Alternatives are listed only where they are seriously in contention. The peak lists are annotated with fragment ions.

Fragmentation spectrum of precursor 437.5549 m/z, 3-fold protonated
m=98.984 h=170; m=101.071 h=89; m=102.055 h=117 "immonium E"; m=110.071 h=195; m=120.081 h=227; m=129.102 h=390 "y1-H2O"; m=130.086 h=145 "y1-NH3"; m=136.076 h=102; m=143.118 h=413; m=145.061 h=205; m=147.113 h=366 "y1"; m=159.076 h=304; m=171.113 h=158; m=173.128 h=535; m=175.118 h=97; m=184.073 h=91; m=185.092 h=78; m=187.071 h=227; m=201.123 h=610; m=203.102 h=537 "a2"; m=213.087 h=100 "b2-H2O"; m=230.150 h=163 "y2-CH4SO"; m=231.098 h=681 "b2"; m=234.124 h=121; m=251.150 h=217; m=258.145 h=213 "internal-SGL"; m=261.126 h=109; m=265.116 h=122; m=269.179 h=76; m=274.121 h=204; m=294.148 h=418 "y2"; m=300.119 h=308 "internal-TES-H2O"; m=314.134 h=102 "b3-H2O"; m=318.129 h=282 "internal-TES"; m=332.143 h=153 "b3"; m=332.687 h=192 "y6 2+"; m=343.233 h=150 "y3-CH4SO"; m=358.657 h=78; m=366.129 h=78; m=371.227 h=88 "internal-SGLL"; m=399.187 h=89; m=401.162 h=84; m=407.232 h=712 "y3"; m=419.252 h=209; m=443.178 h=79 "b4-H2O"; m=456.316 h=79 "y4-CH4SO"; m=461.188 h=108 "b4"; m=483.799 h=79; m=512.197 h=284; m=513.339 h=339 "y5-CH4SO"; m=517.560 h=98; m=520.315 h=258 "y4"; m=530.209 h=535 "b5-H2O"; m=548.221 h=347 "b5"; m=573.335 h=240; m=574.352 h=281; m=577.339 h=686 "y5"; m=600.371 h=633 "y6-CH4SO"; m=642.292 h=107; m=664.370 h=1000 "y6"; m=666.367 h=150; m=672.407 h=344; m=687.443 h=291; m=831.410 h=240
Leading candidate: TETESVSGLLM[+15.9949]K
Match probability: 0.99
Alternative assignments: none
PTMs: oxidation on M11; Theoretical neutral mass: 1309.6435 Da; Matched intensity: 57%; Protein match: E3 ubiquitin-protein ligase Arkadia (RNF111, Q6ZNA4); Position in protein: 187-198; Neutral mass: 1309.643 Da

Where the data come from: The sample under study is from Homo sapiens. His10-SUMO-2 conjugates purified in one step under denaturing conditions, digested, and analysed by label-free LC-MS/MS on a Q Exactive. Experimental condition: strain: U2OS; treatment: hydroxyurea; time: 24 h; extract: His10-SUMO-2 conjugate purification (denaturing). Protease used: trypsin. Fragmented by HCD.